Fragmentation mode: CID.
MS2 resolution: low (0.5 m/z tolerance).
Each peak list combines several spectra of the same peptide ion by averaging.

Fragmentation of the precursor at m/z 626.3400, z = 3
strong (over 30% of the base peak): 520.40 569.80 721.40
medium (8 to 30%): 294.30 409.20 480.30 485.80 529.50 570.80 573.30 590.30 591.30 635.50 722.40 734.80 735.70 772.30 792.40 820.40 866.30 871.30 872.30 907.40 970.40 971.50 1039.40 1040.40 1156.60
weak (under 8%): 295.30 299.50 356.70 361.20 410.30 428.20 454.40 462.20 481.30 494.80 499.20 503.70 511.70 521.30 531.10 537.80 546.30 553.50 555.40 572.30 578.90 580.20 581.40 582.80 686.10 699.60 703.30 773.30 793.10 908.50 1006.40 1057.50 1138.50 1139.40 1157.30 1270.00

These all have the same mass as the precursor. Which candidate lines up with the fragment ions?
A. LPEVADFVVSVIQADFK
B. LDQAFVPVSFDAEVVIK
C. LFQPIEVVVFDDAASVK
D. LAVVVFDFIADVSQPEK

A - LPEVADFVVSVIQADFK.

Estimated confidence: high, 99%
Peak annotations:
721.40: y6
569.80: b11-H2O 2+
520.40: b10-H2O 2+
1039.40: b10-H2O
722.40: y6 isotope
871.30: b8
734.80: b14 2+
480.30: y4
591.30: y5-NH3
970.40: b9
907.40: y8
590.30: y5-H2O
1040.40: b10-H2O isotope
529.50: b10 2+
294.30: y2
409.20: y3
866.30: b16 2+
872.30: b8 isotope
635.50: b12 2+
772.30: b7
485.80: b9 2+
792.40: b15 2+
820.40: y7
1156.60: b11
971.50: b9 isotope
578.90: b11 2+
454.40: y8 2+
908.50: y8 isotope
503.70: y9 2+
361.20: y6 2+
481.30: y4 isotope
1057.50: b10
773.30: b7 isotope
410.30: y3 isotope
1006.40: y9
703.30: y6-H2O
462.20: y4-H2O
553.50: y10 2+